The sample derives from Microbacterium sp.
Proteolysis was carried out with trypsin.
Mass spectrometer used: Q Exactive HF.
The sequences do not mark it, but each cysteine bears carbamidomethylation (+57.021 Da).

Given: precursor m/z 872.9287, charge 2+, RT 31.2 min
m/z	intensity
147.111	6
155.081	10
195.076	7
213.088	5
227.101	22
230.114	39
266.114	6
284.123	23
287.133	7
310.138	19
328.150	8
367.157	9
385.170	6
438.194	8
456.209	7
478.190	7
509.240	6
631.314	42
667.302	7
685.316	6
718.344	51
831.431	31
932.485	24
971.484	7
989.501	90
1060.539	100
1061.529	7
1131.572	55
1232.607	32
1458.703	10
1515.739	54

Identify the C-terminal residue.
That is lysine (K).

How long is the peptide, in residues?
It contains 18 residues.

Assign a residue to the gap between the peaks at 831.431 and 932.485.
The distance between the peaks is 101.054, which fits the residue mass of threonine (T), 101.048.

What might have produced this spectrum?
  TQGPETAAGTLSGGNQQK - firm

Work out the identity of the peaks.
1060.539 -> y11, 989.501 -> y10, 1131.572 -> y12, 1515.739 -> y16, 718.344 -> y7, 631.314 -> y6, 230.114 -> b2, 1232.607 -> y13, 831.431 -> y8, 932.485 -> y9, 284.123 -> internal-GPE, 227.101 -> internal-PE, 310.138 -> internal-PET-H2O, 1458.703 -> y15, 155.081 -> internal-GP, 367.157 -> b4-NH3, 328.150 -> internal-PET, 667.302 -> b7-H2O, 287.133 -> b3, 971.484 -> y10-H2O, 385.170 -> internal-GPET, 685.316 -> b7, 266.114 -> internal-GPE-H2O, 147.111 -> y1, 213.088 -> b2-NH3

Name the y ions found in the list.
y1, y6, y7, y8, y9, y10, y11, y12, y13, y15 and y16.

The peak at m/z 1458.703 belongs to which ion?
The signal at m/z 1458.703 corresponds to y15, namely the last 15 residues (PETAAGTLSGGNQQK), charge 1+.

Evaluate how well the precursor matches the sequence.
The mass error is +2.3 ppm, as the calculated m/z is 872.9267.